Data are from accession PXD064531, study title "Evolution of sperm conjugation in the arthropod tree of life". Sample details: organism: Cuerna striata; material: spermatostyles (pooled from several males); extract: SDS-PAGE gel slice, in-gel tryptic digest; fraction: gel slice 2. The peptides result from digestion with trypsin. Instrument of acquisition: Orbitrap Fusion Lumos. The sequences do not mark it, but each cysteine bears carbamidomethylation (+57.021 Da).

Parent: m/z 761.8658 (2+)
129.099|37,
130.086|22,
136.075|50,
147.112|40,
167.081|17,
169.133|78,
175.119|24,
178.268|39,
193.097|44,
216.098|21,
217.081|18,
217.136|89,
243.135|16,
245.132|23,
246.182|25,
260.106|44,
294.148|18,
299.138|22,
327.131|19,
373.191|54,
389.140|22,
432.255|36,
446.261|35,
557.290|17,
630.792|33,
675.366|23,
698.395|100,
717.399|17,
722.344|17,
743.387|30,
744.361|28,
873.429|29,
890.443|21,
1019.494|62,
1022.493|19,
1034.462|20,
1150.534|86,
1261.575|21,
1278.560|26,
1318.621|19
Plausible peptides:
- LMQMEQSTQAEVK [firm]
Formula: C62H107N17O23S2
Precursor error: +0.2 ppm
Share of listed intensity explained: 47%
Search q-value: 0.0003
From protein: Dynein regulatory complex protein 1 (g.11809, A0A1B6H2U9)
Position in protein: 352-364
Measured neutral mass: 1521.717 Da
Explained peaks:
217.14: a2
1150.53: y10
1019.49: y9
373.19: b3
260.11: int. MQ
147.11: y1
446.26: y4
630.79: y11-H2O^2+
873.43: y8-NH3
246.18: y2
245.13: b2
675.37: y6
130.09: y1-NH3
890.44: y8
216.10: int. QS
1261.58: y11-NH3
557.29: y5-NH3